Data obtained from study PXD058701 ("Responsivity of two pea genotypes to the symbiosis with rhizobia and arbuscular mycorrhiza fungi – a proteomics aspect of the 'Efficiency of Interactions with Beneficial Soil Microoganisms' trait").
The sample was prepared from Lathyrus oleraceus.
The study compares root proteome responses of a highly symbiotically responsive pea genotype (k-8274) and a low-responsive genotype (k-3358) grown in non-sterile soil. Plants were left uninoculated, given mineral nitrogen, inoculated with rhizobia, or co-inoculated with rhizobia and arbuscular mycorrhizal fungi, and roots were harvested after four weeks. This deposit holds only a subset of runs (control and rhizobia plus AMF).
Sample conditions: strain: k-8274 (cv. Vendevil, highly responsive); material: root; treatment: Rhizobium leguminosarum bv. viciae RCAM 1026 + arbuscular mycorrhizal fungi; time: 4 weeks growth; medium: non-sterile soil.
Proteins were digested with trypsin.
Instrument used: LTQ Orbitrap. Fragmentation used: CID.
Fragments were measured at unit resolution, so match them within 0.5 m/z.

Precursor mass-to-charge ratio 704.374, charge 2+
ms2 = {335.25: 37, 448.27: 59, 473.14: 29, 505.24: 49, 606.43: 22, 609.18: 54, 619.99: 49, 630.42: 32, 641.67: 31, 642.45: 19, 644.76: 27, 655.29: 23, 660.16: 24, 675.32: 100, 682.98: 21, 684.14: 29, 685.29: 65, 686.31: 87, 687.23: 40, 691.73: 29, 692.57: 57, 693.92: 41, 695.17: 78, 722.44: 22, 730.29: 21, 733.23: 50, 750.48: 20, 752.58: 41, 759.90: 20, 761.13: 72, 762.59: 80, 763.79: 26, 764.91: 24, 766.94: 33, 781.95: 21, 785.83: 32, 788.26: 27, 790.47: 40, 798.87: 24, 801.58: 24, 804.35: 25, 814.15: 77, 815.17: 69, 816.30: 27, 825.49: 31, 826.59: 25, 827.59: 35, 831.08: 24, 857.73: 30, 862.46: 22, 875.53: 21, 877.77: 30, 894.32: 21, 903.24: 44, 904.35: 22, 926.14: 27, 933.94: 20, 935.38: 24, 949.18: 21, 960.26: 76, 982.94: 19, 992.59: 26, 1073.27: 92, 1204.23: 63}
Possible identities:
1. [+42.0106]-MEIGFLGLGIMGK	0.99
Elemental formula: C64H106N14O17S2
Calculated monoisotopic mass: 1406.7302 Da
Intensity explained: 31%
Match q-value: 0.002
Source protein: Oxidoreductase glyr1 (KIW84_045388, A0A9D5AX55)
Protein's organism: Pisum sativum
Order not shown by the fragments: M1-I3, G7-L8, M11-K13
Assignments:
ion	m/z
y3	335.25
y4	448.27
b4	473.14
y5	505.24
b5	619.99
y7	675.32
prec-H2O²⁺	695.17
b6	733.23
y8	788.26
b8	903.24
b8 13C	904.35
y9	935.38
b9	960.26
y10	992.59
b10	1073.27